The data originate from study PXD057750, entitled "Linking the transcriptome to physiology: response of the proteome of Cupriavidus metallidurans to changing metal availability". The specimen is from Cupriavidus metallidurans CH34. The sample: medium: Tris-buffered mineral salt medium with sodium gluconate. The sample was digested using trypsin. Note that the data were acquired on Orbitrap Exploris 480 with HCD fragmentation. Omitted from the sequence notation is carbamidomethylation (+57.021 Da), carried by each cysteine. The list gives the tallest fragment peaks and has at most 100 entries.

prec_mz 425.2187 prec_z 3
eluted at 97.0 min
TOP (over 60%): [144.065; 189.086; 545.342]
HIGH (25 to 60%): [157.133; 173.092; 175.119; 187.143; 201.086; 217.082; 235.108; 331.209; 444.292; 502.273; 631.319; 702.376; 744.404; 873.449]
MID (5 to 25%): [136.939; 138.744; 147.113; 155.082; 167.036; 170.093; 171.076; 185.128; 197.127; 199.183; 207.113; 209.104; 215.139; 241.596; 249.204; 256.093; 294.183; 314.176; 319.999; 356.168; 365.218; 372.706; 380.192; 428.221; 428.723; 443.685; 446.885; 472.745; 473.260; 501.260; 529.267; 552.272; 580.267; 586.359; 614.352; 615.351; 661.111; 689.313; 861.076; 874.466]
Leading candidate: DTLAELEHAFK (prob. 99%)
Precursor error: -0.6 ppm
Matched intensity: 27%
Species: Cupriavidus metallidurans
Precursor neutral mass: 1272.634 Da
Annotated peaks:
147.113: y1
189.086: a2
217.082: b2
294.183: y2
365.218: y3
372.706: y6^2
380.192: internal LEH
428.221: y7-H2O^2
472.745: y8^2
502.273: y4
631.319: y5
744.404: y6
873.449: y7